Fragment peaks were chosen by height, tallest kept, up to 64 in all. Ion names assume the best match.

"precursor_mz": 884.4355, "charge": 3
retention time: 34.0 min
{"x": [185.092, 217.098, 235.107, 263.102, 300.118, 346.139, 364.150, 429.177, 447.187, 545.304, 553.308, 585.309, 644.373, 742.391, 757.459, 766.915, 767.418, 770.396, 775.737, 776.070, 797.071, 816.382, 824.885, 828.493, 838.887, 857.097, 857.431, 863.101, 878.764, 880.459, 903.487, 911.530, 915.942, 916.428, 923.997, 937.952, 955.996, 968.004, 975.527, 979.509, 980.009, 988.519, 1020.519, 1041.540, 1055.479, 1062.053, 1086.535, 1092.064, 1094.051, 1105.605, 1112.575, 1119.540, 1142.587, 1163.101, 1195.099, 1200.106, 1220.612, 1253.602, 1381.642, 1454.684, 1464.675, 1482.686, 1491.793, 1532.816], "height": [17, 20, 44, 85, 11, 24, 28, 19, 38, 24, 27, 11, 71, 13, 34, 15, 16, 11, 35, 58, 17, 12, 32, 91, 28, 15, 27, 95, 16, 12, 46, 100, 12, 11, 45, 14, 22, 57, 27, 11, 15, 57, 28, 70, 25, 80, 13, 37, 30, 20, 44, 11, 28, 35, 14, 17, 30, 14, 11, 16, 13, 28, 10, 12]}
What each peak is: y_4 545.304; y_5 644.373; y_6 757.459; y_7 828.493; y_8 975.527; y_9++ 585.309; y_16++ 955.996; y_17++ 1020.519; y_18++ 1094.051; y_20++ 1195.099; y_20+++ 797.071; b_2 263.102; b_3 364.150; b_9 1055.479; b_12 1381.642; b_13 1482.686; b_14++ 838.887; y_8-CH4SO 911.530; y_9-CH4SO 1105.605; y_9-CH4SO++ 553.308; y_13-CH4SO 1532.816; y_16-CH4SO++ 923.997; y_17-CH4SO++ 988.519; y_18-CH4SO++ 1062.053; y_20-CH4SO++ 1163.101; b_3-H2O 346.139; b_4-H2O 447.187; b_13-H2O 1464.675; a_2 235.107; a_13 1454.684; parent-CH4SO+++ 863.101; parent-NH3+++ 878.764
Sequence: FDTTFESARPTQTH[+57.0215]M[+15.9949]ALVQLER
Conf.: 0.90
Modifications: carbamidomethylation on H14 and oxidation on M15; Error: +1.4 ppm; Explained intensity: 61%; Backbone bonds with an ion: 13 of 21; Source protein: NAD-dependent protein deacylase sirtuin-6 (SIRT6, Q8N6T7); Residues: 82-103; Order not fixed by the main ion series: F1-D2, S7-R9, P10-Q12, Q19-R22

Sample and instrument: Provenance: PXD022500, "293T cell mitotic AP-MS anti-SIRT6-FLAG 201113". The sample was sourced from Homo sapiens. Recorded for this sample: strain: HEK293T; material: cells; treatment: paclitaxel (mitotic arrest); time: mitosis; medium: DMEM with 10% fetal bovine serum; extract: anti-FLAG immunoprecipitation, in-gel digest. Digestion protease: trypsin. MS instrument: Q Exactive HF | fragmentation: HCD.